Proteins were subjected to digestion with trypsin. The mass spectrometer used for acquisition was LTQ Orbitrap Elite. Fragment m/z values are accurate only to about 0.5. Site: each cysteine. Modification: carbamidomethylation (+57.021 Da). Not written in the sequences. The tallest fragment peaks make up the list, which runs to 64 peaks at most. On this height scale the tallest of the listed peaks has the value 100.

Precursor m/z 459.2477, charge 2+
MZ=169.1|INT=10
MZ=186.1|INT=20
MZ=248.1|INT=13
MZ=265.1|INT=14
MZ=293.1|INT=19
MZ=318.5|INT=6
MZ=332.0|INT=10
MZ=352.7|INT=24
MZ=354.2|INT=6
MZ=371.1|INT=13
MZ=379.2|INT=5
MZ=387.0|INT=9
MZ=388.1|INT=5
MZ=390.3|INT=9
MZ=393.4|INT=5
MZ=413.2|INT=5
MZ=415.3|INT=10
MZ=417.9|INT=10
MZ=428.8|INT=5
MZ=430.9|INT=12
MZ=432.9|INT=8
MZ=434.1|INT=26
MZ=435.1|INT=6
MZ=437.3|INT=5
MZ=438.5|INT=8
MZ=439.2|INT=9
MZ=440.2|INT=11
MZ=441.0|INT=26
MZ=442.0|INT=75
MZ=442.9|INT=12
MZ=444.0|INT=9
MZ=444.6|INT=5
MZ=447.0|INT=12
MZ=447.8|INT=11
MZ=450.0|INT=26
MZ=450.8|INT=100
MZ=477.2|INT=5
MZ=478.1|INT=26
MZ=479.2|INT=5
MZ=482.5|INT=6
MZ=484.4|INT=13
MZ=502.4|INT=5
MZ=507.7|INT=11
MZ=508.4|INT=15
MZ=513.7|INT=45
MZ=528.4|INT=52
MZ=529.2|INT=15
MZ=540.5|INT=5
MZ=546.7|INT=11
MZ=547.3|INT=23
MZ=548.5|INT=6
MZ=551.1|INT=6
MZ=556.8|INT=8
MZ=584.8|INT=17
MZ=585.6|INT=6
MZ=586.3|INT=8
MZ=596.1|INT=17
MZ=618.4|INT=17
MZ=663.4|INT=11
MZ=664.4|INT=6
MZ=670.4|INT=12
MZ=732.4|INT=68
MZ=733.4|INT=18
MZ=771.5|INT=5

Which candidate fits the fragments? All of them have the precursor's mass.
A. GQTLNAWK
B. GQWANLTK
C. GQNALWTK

Candidate C, GQNALWTK.

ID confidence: 99%
What each peak is:
248.1 → y2
547.3 → y4
618.4 → y5
732.4 → y6
430.9 → y7²⁺
186.1 → b2
371.1 → b4
670.4 → b6
771.5 → b7
169.1 → b2-NH3
354.2 → b4-NH3
548.5 → y4 13C
733.4 → y6 13C